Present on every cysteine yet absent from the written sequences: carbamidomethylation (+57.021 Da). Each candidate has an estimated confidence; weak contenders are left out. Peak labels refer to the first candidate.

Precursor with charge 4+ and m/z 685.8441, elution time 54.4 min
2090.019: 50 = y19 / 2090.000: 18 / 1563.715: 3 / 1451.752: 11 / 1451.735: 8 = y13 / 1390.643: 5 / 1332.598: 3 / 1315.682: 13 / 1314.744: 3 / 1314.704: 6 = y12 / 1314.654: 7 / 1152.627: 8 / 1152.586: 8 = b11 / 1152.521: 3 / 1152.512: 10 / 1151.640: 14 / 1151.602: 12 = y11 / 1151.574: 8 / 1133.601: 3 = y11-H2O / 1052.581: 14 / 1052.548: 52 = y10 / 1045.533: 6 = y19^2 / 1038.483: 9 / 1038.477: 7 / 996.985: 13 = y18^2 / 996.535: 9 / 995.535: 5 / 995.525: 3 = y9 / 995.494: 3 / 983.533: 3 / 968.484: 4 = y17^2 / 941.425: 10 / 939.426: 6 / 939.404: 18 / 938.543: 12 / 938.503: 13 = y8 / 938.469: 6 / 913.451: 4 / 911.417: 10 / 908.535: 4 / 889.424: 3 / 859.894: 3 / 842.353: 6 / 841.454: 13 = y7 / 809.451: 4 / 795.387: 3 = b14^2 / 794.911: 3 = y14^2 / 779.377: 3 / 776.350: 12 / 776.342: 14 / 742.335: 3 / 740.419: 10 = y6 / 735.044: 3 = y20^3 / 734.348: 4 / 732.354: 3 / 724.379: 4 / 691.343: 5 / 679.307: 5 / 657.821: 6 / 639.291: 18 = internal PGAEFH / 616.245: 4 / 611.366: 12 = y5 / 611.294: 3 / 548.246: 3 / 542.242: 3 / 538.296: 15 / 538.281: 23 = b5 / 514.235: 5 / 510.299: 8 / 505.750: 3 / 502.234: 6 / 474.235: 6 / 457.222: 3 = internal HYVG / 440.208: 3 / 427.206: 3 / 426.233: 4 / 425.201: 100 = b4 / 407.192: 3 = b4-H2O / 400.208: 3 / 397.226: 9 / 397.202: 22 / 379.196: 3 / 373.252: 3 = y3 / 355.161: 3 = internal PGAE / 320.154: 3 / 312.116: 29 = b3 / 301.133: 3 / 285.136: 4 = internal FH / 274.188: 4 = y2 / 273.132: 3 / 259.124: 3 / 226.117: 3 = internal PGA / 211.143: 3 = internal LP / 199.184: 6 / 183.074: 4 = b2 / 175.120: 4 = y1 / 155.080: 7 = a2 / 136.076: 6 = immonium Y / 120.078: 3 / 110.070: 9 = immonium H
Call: (pyro)-QAELLLPGAEFHHYVGGPTETHVVR (prob. 99%)
Elemental formula: C125H186N34O36
Calculated monoisotopic mass: 2739.3769 Da
Explained intensity: 51%
Cleavages seen: 20 of 24
Organism: Pan troglodytes
Neutral mass: 2739.347 Da
Order not shown by the fragments: Q1-A2, A9-F11, T21-H22

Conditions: Organisms in this study: Pan troglodytes and Pongo pygmaeus. Recorded for this sample: material: seminal plasma. Digestion was done with trypsin. Tandem mass spectra were obtained on Orbitrap Fusion.